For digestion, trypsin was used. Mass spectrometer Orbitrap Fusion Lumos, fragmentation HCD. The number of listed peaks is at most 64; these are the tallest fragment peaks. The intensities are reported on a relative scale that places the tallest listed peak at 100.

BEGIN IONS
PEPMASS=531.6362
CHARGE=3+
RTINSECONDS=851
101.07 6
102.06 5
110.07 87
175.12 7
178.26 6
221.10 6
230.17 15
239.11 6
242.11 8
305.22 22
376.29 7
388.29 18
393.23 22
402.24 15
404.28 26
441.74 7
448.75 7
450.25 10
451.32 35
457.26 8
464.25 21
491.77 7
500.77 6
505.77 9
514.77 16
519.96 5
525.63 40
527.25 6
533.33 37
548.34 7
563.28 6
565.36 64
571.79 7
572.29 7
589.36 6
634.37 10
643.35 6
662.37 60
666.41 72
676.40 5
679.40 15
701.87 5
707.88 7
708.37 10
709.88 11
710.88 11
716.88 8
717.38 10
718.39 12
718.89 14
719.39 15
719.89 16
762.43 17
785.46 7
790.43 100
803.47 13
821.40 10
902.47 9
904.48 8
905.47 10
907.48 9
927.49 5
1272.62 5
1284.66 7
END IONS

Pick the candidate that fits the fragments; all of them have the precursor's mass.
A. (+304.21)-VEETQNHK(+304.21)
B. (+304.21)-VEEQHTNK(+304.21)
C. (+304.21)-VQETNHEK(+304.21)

B
Count of matched b and y ions: 5 for A, 13 for B and 4 for C.

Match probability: 99%
Ions assigned: 101.07 imm Q; 102.06 imm E; 110.07 imm H; 221.10 internal HT-18; 239.11 internal HT; 305.22 whole tag; 376.29 a1; 393.23 y4-18^2; 402.24 y4^2; 404.28 b1; 451.32 y1; 457.26 y5-18^2; 464.25 b5^2; 505.77 b6-18^2; 514.77 b6^2; 525.63 precursor-18^3; 533.33 b2; 548.34 y2-17; 563.28 b7-17^2; 565.36 y2; 571.79 b7^2; 634.37 a3; 662.37 b3; 666.41 y3; 762.43 a4; 785.46 y4-18; 790.43 b4; 803.47 y4; 927.49 b5